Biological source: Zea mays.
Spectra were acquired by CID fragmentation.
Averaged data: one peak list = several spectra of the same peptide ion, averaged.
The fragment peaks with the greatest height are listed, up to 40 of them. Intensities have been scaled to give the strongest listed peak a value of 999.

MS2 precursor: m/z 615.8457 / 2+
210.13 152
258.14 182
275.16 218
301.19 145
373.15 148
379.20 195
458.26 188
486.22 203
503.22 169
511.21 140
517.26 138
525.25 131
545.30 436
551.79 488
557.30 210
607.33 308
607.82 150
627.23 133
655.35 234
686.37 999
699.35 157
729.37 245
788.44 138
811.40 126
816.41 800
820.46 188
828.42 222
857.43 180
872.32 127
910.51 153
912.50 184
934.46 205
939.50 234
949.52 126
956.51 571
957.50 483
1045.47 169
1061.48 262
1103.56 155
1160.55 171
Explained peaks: y6 686.37, y10^2+ 551.79, b5 545.30, b9 956.51, y2-NH3 258.14, p-NH3^2+ 607.33, p-NH3^2+ isotope 607.82, b9 isotope 957.50
Peptide call: KPGYVPNTVQK
Confidence: fairly high, 90%
Intensity explained: 37%
Order not shown by the fragments: P2-V5, P6-V9, Q10-K11